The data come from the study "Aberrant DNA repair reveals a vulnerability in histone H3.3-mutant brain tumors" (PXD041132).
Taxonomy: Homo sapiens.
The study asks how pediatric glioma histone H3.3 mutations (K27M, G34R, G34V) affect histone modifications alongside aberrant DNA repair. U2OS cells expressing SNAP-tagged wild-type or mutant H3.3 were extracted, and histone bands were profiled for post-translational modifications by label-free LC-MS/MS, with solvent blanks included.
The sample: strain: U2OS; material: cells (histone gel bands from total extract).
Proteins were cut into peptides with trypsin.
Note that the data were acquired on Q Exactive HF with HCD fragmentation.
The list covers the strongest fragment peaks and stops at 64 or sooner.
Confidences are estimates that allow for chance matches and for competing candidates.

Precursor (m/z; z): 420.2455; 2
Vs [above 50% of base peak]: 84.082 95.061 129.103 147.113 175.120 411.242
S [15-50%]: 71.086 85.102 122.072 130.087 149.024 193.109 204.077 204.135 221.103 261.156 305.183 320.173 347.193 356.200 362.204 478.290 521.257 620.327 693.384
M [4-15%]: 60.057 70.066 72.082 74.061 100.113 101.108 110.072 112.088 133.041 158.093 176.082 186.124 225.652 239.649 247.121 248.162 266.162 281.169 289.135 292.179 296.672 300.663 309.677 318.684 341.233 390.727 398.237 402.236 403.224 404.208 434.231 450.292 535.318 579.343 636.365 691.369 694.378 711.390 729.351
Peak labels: 147.113 [y1+ +K], 204.135 [y2+ +G], 261.156 [y3+ +G], 362.204 [y4+ +T], 341.233 [b2+ +RK[Propionyl]], 478.290 [b3+ +H], 579.343 [b4+ +T], 636.365 [b5+ +G], 318.684 [b5++], 693.384 [b6+ +G], 347.193 [b6++], 129.103 [y1-H2O+], 130.087 [y1-NH3+], 186.124 [y2-H2O+], 281.169 [b4-H2O++], 309.677 [b5-H2O++], 450.292 [a3+], 411.242 [parent-H2O++], 74.061 [T immonium], 84.082 [K-NH3 immonium], 101.108 [K immonium], 110.072 [H immonium], 112.088 [R-NH3 immonium]
ID: RK[Propionyl]HTGGK [strong, 90%]
PTMs: propionylation on K2
Calculated mass: 838.4773 Da
Error: -1.1 ppm
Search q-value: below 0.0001
Organism: Homo sapiens
Stretches of unproven order: R1-K2